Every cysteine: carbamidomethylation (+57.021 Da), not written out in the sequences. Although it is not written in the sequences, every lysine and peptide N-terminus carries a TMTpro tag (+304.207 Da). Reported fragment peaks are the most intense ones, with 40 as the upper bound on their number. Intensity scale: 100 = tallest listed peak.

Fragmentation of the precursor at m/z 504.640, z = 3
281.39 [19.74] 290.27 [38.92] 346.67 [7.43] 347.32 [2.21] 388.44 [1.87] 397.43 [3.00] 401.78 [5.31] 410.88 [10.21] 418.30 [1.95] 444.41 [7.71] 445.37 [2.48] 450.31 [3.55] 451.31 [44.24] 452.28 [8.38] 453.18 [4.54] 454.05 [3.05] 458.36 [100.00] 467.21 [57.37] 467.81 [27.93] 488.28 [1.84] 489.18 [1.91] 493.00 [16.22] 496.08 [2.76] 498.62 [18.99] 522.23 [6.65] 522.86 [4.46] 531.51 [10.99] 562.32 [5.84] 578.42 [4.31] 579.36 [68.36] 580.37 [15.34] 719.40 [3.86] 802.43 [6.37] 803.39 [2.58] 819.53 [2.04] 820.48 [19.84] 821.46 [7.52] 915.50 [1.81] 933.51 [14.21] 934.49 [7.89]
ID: IWDTLQK
How sure: 0.99
Also possible: none found
Modified residues: only the fixed ones
Formula: C58[13C]14H116N12[15N]4O18
Calculated monoisotopic mass: 1510.9005 Da
Intensity explained: 79%
Cleavages seen: 5 of 6
Stretches of unproven order: W2-D3
Fragment ions:
281.39 [19.74] [?] 290.27 [38.92] [y2^2] 346.67 [7.43] [?] 347.32 [2.21] [?] 388.44 [1.87] [?] 397.43 [3.00] [y4^2] 401.78 [5.31] [b4-H2O^2] 410.88 [10.21] [b4^2] 418.30 [1.95] [b1] 444.41 [7.71] [?] 445.37 [2.48] [?] 450.31 [3.55] [?] 451.31 [44.24] [y1] 452.28 [8.38] [y1 13C] 453.18 [4.54] [?] 454.05 [3.05] [?] 458.36 [100.00] [b5-H2O^2] 467.21 [57.37] [b5^2] 467.81 [27.93] [?] 488.28 [1.84] [?] 489.18 [1.91] [?] 493.00 [16.22] [?] 496.08 [2.76] [?] 498.62 [18.99] [precursor-H2O^3] 522.23 [6.65] [?] 522.86 [4.46] [?] 531.51 [10.99] [b6^2] 562.32 [5.84] [y2-NH3] 578.42 [4.31] [?] 579.36 [68.36] [y2] 580.37 [15.34] [y2 13C] 719.40 [3.86] [b3] 802.43 [6.37] [b4-H2O] 803.39 [2.58] [b4-H2O 13C] 819.53 [2.04] [?] 820.48 [19.84] [b4] 821.46 [7.52] [b4 13C] 915.50 [1.81] [?] 933.51 [14.21] [b5] 934.49 [7.89] [b5 13C]

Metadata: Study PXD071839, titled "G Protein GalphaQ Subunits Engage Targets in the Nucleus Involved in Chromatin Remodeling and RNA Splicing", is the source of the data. The sample comes from Homo sapiens. Conditions of this sample: strain: HEK293A; material: cells; extract: streptavidin pulldown of biotinylated proteins; multiplexed conditions: Galphaq(Q209L)-TurboID, Galphaq(wild type)-TurboID, TurboID-CaaX control. Protease: trypsin. Instrument = Orbitrap Fusion; fragmentation = CID. Fragments were measured at unit resolution, so match them within 0.5 m/z.